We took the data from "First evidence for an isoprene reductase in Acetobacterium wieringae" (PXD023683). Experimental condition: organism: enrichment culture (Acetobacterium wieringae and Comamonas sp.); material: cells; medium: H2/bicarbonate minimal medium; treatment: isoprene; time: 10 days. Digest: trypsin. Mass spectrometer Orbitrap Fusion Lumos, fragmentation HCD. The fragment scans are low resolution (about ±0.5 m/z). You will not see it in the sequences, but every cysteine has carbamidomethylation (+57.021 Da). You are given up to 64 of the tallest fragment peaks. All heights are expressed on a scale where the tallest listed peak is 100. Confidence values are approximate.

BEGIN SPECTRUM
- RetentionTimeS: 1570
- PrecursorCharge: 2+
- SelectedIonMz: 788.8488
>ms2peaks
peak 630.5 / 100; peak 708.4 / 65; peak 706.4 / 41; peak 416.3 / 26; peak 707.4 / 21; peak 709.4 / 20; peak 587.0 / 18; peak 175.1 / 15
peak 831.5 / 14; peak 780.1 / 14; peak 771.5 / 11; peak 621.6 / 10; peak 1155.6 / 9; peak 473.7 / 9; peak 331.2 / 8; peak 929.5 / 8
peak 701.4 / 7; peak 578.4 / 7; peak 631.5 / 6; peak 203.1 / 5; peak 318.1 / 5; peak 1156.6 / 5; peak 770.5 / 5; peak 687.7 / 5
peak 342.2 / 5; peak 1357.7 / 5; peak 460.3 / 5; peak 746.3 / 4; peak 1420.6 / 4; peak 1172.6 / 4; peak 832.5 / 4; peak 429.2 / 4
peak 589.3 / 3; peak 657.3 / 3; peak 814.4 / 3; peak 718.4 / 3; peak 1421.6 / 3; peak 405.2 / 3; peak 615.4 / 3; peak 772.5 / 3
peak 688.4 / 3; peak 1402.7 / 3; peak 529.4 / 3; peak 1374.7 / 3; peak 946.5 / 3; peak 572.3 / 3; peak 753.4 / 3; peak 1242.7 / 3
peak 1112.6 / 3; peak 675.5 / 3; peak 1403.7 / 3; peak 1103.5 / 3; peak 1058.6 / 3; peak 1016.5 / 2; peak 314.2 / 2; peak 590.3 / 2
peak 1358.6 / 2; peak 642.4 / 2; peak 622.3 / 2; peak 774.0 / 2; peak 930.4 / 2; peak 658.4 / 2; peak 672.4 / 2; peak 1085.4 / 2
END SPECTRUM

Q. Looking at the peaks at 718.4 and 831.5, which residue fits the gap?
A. Gap 113.1: leucine or isoleucine (L/I), residue mass 113.1.

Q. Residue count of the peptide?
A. Peptide length = 13 residues.

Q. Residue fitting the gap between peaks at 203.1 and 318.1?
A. The separation is 115.0, consistent with aspartate (D) at residue mass 115.0.

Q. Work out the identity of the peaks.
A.
331.2  y2 +RR
460.3  y3 +E
589.3  y4 +E
718.4  y5 +E
831.5  y6 +I
416.3  y6 2+
946.5  y7 +D
473.7  y7 2+
1172.6  y9 +PE
587.0  y9 2+
630.5  y10 2+ +S
1374.7  y11 +D
753.4  y12 2+ +M
203.1  b2 +AM
318.1  b3 +D
405.2  b4 +S
746.3  b7 +PED
1402.7  b12
314.2  y2-NH3
572.3  y4-NH3
701.4  y5-NH3
814.4  y6-NH3
929.5  y7-NH3
1058.6  y8-NH3
1155.6  y9-NH3
1357.7  y11-NH3
175.1  y1 or a2
780.1  precursor-H2O 2+
832.5  y6 iso1
930.4  y7-NH3 iso1
1156.6  y9-NH3 iso1
1358.6  y11-NH3 iso1
1403.7  b12 iso1

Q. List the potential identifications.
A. {"AMDSPEDIEEERR": 0.99}